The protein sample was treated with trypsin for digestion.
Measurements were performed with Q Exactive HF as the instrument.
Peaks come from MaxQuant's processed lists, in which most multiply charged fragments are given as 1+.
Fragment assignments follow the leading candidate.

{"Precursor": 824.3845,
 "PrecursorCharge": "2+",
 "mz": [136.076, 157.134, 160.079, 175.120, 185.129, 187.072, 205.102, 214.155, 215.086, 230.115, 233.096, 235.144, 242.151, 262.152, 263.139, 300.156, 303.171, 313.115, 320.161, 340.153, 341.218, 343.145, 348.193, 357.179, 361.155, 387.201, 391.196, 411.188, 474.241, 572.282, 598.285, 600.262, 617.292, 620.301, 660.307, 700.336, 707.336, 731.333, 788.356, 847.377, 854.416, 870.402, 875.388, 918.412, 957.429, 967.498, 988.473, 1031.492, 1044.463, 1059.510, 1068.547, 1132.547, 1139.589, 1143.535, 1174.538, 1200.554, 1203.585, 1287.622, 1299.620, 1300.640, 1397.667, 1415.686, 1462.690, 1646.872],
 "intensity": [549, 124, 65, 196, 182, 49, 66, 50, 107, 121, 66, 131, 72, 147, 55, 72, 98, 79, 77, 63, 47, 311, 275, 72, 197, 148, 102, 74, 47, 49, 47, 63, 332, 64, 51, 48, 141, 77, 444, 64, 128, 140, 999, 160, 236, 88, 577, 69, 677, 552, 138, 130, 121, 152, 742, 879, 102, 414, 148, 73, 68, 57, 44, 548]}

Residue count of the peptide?
Number of residues: 15.

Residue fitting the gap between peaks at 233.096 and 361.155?
Subtraction gives 128.059, which matches the residue mass of glutamine (Q) (128.059).

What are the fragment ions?
y_1: 175.120
y_2: 262.152
y_3: 391.196
y_5: 617.292
y_6: 731.333
y_7: 788.356
y_8: 875.388
y_9: 988.473
y_10: 1059.510
y_11: 1174.538
y_12: 1287.622
y_13: 1415.686
b_2: 233.096
b_3: 361.155
b_4: 474.241
b_6: 660.307
b_10: 1031.492
y_5-NH3: 600.262
y_13-H2O: 1397.667
b_2-H2O: 215.086
b_3-H2O: 343.145
a_2: 205.102
internal AL-CO: 157.134
internal AL: 185.129
internal DA: 187.072
internal QL-CO: 214.155
internal TQ: 230.115
internal QL: 242.151
internal LDA: 300.156
internal QLD: 357.179

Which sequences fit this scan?
1. MTQLDALSGNPEESR [99%]

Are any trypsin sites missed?
There are none.

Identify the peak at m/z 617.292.
What appears at m/z 617.292 is y_5, namely the last 5 residues (PEESR), charge 1+.